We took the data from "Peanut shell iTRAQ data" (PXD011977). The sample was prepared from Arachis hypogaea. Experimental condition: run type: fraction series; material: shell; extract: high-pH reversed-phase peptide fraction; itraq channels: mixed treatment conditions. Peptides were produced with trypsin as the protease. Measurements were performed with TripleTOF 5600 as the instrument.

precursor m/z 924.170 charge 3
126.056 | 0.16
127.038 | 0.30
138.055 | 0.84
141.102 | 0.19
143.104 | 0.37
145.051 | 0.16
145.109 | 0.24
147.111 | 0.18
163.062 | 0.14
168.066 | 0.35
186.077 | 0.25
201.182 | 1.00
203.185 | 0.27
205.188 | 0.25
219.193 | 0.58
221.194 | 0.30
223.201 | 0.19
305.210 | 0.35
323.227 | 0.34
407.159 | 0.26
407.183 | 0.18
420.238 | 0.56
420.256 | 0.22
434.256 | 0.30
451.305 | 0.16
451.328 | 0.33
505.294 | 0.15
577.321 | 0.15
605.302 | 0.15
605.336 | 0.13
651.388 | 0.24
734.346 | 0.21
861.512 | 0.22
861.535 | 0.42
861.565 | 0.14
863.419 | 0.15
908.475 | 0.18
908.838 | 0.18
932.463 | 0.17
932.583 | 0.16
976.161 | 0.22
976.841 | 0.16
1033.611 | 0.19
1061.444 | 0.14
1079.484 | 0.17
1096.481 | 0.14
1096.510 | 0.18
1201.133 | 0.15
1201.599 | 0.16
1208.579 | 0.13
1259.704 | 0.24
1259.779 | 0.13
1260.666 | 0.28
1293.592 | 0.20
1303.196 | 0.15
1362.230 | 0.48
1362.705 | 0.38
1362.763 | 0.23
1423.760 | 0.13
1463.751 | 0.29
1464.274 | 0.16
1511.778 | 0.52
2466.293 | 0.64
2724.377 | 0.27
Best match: [iTRAQ8plex]-DGGAEESEK[iTRAQ8plex]PETAPIAEK[iTRAQ8plex] (90%)
Formula: C98[13C]21H196N29[15N]3O42; Theoretical neutral mass: 2769.4800 Da; Explained intensity: 18%; Organism: Arachis hypogaea; Stretches of unproven order: G2-E6, S7-E8, P10-E11, P14-I15, A16-K18
Ions assigned:
whole tag: 305.210
b1: 420.238
y3: 651.388
y5: 861.535
b6: 863.419
y6: 932.583
y7: 1033.611
b8: 1079.484
y9: 1259.704
b9: 1511.778